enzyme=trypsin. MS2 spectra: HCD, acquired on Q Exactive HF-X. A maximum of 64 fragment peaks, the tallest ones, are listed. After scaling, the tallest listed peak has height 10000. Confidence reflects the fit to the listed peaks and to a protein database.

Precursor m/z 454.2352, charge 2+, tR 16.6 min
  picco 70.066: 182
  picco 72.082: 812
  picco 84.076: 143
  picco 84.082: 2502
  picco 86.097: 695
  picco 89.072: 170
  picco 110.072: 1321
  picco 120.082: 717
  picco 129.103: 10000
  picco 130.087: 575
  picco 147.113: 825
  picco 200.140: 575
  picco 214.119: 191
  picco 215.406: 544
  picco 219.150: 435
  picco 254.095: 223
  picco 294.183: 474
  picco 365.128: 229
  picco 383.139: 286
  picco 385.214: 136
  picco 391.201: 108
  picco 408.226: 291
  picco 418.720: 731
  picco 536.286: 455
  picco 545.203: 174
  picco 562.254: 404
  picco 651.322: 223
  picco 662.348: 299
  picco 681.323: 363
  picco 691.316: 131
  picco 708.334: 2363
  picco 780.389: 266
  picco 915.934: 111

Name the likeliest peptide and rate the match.
AKGDGANFK
Match probability: 99%

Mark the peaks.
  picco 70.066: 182 none
  picco 72.082: 812 none
  picco 84.076: 143 none
  picco 84.082: 2502 immonium K-NH3
  picco 86.097: 695 none
  picco 89.072: 170 none
  picco 110.072: 1321 none
  picco 120.082: 717 immonium F
  picco 129.103: 10000 y1-H2O
  picco 130.087: 575 y1-NH3
  picco 147.113: 825 y1
  picco 200.140: 575 b2
  picco 214.119: 191 none
  picco 215.406: 544 none
  picco 219.150: 435 none
  picco 254.095: 223 none
  picco 294.183: 474 y2
  picco 365.128: 229 none
  picco 383.139: 286 none
  picco 385.214: 136 none
  picco 391.201: 108 y3-NH3
  picco 408.226: 291 y3
  picco 418.720: 731 y8(2+)
  picco 536.286: 455 y5
  picco 545.203: 174 none
  picco 562.254: 404 none
  picco 651.322: 223 none
  picco 662.348: 299 none
  picco 681.323: 363 none
  picco 691.316: 131 none
  picco 708.334: 2363 y7
  picco 780.389: 266 none
  picco 915.934: 111 none